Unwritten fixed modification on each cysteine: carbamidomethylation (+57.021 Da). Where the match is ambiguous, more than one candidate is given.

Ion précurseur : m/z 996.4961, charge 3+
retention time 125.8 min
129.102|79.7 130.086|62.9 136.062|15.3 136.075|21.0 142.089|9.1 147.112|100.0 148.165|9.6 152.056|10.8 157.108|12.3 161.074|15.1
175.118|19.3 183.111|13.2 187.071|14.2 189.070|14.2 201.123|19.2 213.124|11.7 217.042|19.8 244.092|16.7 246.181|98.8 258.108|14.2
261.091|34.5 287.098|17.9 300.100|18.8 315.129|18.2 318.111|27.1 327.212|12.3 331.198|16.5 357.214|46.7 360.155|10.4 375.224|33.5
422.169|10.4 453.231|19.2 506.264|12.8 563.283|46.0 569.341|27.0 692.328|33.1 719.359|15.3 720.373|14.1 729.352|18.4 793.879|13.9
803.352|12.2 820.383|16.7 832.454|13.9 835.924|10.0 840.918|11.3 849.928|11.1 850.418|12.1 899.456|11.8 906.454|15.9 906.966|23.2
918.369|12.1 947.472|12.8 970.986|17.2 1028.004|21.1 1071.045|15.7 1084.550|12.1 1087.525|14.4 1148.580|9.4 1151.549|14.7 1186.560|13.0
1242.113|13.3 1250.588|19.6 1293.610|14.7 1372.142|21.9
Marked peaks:
147.112  y1 +K
246.181  y2 +V
375.224  y3 +E
506.264  y4 +M
563.283  y5 +G
692.328  y6 +E
820.383  y7 +Q
327.212  b3 +RAV
569.341  b5 +IE
899.456  b8 +SEN
1186.560  b11 +SAE
729.352  b13 2+ +RD
849.928  b15 2+ +QL
970.986  b17 2+ +LE
1028.004  b18 2+ +N
1084.550  b19 2+ +L
1148.580  b20 2+ +Q
129.102  y1-H2O
130.086  y1-NH3
357.214  y3-H2O
803.352  y7-NH3
1372.142  y24-NH3 2+
840.918  b15-H2O 2+
161.074  int(GM-CO)
187.071  int(EG)
189.070  int(GM)
244.092  int(EN)
258.108  int(QE)
261.091  int(ME)
300.100  int(EGM-H2O)
315.129  int(QEG)
318.111  int(EGM)
Likeliest peptide: RAVIESENSAERDQLLENLQEGMEVK
Probability correct: 0.99
Modified residues: none
Molecular formula: C123H207N37O47S
Precursor mass error: -0.0 ppm
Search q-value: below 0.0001
Order not fixed by the main ion series: R1-V3, I4-E5, S6-N8, S9-E11, R12-D13, Q14-L15, L16-E17

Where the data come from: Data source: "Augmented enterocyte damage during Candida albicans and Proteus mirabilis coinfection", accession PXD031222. Organisms in this study: Candida albicans and Proteus mirabilis HI4320. Conditions of this sample: strain: HI4320; medium: KBM cell culture medium; treatment: none (unconditioned medium); time: 5 h. Digest: trypsin. Run on Q Exactive HF.